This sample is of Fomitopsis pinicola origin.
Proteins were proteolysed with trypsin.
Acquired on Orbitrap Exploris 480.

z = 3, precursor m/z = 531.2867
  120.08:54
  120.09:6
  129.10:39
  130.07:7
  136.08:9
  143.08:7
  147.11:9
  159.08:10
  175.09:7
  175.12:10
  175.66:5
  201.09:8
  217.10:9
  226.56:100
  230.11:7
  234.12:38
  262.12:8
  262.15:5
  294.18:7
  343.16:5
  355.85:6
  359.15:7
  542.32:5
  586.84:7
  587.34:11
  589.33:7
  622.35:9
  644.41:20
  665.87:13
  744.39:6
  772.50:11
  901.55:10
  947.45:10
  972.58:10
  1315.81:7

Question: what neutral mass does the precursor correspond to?
The neutral mass is 1590.838 Da, from (m/z − 1.00728) × 3.

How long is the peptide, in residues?
Residues: 15.

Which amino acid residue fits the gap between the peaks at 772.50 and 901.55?
A difference of 129.05 is observed; it matches glutamate (E), residue mass 129.04.

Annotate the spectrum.
120.08 imm(F), 234.12 a(2), 644.41 y(6), 665.87 b(13)++, 772.50 y(7), 175.12 y(1), 972.58 y(9), 159.08 internal SA, 901.55 y(8), 622.35 y(12)++, 201.09 internal AE, 262.12 b(2), 143.08 internal AA, 230.11 internal SAA, 359.15 internal SAAE, 586.84 y(11)++, 343.16 internal AAEA, 262.15 y(2), 542.32 y(10)-H2O++

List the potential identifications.
- NFSAAEAEKLGLVSR - almost certain

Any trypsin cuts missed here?
1 left uncut: after K9.

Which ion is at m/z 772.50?
The ion y(7) gives the peak at m/z 772.50; it corresponds to the last 7 residues (KLGLVSR), charge 1+.